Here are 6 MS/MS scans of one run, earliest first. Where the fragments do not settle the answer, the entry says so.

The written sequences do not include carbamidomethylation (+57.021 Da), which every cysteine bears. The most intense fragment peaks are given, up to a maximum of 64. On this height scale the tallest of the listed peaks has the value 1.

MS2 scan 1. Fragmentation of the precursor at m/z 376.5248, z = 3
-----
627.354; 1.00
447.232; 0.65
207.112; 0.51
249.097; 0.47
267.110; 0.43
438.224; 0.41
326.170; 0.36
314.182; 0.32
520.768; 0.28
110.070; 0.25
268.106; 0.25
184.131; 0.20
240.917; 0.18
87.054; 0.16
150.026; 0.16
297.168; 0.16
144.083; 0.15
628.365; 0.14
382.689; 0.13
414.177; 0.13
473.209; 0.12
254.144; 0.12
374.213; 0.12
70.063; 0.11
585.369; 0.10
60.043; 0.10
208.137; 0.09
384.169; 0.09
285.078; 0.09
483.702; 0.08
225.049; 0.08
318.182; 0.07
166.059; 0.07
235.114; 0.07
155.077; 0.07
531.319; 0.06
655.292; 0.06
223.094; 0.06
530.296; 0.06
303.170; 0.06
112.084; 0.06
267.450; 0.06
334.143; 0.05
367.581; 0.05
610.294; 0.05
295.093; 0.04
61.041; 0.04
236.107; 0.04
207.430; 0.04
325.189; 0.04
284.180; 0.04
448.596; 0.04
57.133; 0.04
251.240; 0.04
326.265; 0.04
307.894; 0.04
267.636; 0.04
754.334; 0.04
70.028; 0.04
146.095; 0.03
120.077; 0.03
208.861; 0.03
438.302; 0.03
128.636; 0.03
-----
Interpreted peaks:
ion	m/z
y3	374.213
y5	530.296
y6	627.354
y6 2+	314.182
y8 2+	447.232
y9 2+	520.768
b6	655.292
y8-H2O 2+	438.224
a2	207.112
int. EH-H2O	249.097
int. EH	267.110
int. PGVA	325.189
int. FEH	414.177
imm. P	70.063
imm. H	110.070
Best candidate: SFEHPGVAQR
Conf.: 0.99

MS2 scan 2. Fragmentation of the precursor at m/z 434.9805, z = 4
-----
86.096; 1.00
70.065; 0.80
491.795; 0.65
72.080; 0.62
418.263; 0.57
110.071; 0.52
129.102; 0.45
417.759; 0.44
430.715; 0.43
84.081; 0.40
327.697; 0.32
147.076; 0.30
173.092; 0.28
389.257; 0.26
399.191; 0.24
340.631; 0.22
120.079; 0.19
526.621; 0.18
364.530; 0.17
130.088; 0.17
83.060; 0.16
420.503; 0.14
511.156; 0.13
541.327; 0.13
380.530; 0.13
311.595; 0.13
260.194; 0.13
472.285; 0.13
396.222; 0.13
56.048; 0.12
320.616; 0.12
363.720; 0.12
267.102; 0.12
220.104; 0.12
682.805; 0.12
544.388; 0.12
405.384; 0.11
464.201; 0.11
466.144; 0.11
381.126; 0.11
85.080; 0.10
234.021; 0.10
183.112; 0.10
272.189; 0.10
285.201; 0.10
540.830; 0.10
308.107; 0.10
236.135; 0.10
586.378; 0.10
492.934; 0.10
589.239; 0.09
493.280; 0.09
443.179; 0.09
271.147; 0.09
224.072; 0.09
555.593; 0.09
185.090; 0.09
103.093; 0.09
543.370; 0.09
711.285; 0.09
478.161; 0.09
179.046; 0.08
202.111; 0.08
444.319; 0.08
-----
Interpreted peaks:
ion	m/z
y2	260.194
y4	444.319
y7 2+	389.257
y8 2+	417.759
y10 2+	540.830
b12 2+	682.805
y1-H2O	129.102
y1-NH3	130.088
b7-H2O 2+	443.179
precursor-NH3 4+	430.715
imm. P	70.065
imm. V	72.080
imm. K-NH3	84.081
imm. L/I	86.096
imm. H	110.071
imm. F	120.079
Best candidate: CTHEEVFGPHVALLK
Conf.: 0.90

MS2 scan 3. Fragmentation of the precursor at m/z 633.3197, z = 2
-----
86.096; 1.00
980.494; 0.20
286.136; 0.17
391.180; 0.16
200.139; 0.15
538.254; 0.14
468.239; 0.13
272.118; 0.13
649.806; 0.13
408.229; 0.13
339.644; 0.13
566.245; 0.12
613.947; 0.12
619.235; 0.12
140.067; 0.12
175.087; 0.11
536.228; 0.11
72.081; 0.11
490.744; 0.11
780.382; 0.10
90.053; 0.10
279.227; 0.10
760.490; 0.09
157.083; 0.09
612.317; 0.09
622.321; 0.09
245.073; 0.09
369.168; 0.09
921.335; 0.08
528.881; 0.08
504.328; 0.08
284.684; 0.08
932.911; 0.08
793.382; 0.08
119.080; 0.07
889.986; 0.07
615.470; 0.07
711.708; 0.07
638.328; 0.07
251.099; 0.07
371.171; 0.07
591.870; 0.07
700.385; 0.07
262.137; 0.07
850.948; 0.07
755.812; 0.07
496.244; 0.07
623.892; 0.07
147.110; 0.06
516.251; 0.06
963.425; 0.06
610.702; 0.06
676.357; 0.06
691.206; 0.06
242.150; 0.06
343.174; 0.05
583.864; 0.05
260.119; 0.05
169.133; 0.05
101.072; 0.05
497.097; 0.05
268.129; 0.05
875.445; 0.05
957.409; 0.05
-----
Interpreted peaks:
ion	m/z
y1	147.110
y2	262.137
y3	391.180
y4	538.254
y6	780.382
y8	980.494
y8 2+	490.744
b3	286.136
b8	875.445
b3-H2O	268.129
b4-H2O	369.168
b5-H2O	468.239
imm. V	72.081
imm. L/I	86.096
Best candidate: GDITVELFEDK
Conf.: 0.99

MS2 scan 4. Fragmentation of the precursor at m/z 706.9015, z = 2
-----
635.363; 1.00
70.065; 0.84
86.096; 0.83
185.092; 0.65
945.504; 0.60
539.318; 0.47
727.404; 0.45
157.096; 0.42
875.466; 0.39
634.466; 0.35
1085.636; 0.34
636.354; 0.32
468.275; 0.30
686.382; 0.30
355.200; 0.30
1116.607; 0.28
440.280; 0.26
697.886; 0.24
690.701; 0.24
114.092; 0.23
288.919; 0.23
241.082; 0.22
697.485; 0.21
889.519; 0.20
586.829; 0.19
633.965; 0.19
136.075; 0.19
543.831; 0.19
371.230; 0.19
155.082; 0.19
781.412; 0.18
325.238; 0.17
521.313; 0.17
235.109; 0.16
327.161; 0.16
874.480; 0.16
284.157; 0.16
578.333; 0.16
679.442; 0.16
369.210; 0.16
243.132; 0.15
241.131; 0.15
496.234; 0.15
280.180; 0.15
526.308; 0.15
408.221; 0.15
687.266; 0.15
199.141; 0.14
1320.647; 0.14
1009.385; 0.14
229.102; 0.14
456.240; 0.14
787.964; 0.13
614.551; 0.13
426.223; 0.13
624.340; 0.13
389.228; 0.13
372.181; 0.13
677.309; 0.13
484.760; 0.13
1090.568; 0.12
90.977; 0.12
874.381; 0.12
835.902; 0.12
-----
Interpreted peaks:
ion	m/z
y6	727.404
y7	874.480
y8	945.504
b2	185.092
b4	355.200
b5	468.275
b6	539.318
b7	686.382
b6-H2O	521.313
a2	157.096
precursor-H2O 2+	697.886
int. EVNL	456.240
imm. P	70.065
imm. L/I	86.096
Best candidate: SPIGLAFPEVNLR
Conf.: 0.90

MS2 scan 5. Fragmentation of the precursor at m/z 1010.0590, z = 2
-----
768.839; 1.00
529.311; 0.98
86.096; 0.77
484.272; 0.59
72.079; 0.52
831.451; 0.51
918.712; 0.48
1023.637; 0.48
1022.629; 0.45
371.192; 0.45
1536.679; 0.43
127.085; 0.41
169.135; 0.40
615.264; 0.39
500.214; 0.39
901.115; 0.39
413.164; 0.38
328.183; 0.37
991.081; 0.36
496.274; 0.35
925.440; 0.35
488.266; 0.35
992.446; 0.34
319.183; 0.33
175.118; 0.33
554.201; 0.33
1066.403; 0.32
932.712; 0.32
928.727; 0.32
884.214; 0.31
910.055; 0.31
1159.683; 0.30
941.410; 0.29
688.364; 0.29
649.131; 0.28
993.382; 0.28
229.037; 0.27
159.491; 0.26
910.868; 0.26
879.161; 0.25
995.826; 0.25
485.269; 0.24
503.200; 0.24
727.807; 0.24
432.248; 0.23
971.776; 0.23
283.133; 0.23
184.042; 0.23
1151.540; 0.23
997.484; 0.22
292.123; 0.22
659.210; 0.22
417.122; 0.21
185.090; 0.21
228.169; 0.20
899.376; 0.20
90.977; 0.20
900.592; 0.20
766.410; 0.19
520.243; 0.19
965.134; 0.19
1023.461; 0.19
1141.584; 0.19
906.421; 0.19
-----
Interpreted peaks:
ion	m/z
y1	175.118
y4	432.248
y5	529.311
y10	1022.629
y11	1159.683
y15 2+	831.451
b8	997.484
b10	1151.540
imm. V	72.079
imm. L/I	86.096
y10 M+1	1023.637
Best candidate: IMLPFEEHGPILLPGVTR
Conf.: 0.90

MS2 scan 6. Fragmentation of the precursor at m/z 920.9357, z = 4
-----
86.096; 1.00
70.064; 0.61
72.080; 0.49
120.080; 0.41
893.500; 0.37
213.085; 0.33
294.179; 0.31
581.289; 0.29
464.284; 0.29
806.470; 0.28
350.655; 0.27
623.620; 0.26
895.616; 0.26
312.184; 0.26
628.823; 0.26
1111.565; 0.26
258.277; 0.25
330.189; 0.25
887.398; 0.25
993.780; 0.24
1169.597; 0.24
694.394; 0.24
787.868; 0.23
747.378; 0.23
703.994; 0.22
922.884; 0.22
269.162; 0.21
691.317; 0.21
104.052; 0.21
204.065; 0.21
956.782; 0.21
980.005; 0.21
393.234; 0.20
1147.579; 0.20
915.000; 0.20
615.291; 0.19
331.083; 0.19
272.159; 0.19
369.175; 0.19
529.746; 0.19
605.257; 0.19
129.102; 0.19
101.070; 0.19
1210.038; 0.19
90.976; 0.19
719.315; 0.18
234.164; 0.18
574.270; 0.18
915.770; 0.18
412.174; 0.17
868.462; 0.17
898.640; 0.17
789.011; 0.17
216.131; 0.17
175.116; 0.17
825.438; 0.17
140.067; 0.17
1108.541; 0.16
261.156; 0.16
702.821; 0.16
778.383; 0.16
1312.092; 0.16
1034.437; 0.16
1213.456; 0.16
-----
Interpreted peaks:
ion	m/z
y2	294.179
y4	464.284
y7	806.470
y8	893.500
y10	1111.565
y14 2+	747.378
b2	261.156
b6	778.383
b10	1108.541
y1-H2O	129.102
int. TAV	272.159
imm. P	70.064
imm. V	72.080
imm. L/I	86.096
imm. Q	101.070
imm. M	104.052
imm. F	120.080
Best candidate: LFEQLM[+15.9949]TAGTGVSDSPSMGDFPDLGSMSLQTAVFK
Conf.: 0.75
Runners-up: LFEQLMTAGTGVSDSPSM[+15.9949]GDFPDLGSMSLQTAVFK, 0.15
The doubt is over which residue is modified.

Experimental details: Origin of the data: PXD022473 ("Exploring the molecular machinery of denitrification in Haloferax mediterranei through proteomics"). The biological source of the sample is Haloferax mediterranei ATCC 33500. Membrane pellet solubilised with Triton X-100, enriched by DEAE-Sepharose then Q-Sepharose; TCA precipitation, reduction, alkylation, trypsin in-solution digestion, C18 desalting; Agilent 1290 LC with AdvanceBio peptide mapping column, 6550 QTOF, positive ESI, Auto MS/MS top 20. Sample details: strain: R-4 (ATCC 33500); material: membrane fraction (detergent micelles); genotype: wild type; treatment: anaerobic with 50 mM nitrate (denitrifying); time: 6 days anaerobic incubation; medium: 20% salt water with 0.5% yeast extract; extract: Triton X-100 solubilised membrane proteins; method: reversed-phase peptide LC, positive ESI QTOF, Auto MS/MS. Peptides were generated by digestion with trypsin. Method used for fragmentation: CID.